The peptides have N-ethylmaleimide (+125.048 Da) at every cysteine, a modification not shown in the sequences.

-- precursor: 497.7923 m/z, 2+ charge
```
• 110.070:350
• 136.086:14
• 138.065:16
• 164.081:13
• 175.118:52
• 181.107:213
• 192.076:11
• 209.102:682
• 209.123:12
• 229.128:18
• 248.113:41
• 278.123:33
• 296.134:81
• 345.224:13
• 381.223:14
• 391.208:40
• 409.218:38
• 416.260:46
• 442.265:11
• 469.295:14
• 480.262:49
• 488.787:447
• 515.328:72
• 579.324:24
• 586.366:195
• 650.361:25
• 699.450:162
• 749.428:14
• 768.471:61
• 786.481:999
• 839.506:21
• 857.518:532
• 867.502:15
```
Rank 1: HASIAVAVAR (firm)
PTMs: none
Formula: C43H75N15O12
Precursor error: -1.9 ppm
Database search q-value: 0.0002
Order not shown by the fragments: none
Annotation: Imm-H 110.070, y1 175.118, a2 181.107, b2 209.102, y2-NH3 229.128, b3-H2O 278.123, b3 296.134, y3 345.224, a4 381.223, b4-H2O 391.208, b4 409.218, y4 416.260, precursor-H2O++ 488.787, y5 515.328, b6 579.324, y6 586.366, b7 650.361, y7 699.450, b8 749.428, y8-H2O 768.471, y8 786.481, y9-H2O 839.506, y9 857.518

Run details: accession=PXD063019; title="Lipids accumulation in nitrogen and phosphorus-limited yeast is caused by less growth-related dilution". The study covers Yarrowia lipolytica and Rhodotorula toruloides. Experimental condition: strain: IFO0880; material: cells; method: label-free data-dependent acquisition, Orbitrap Fusion Lumos. The protease used was trypsin. Method used for fragmentation: HCD.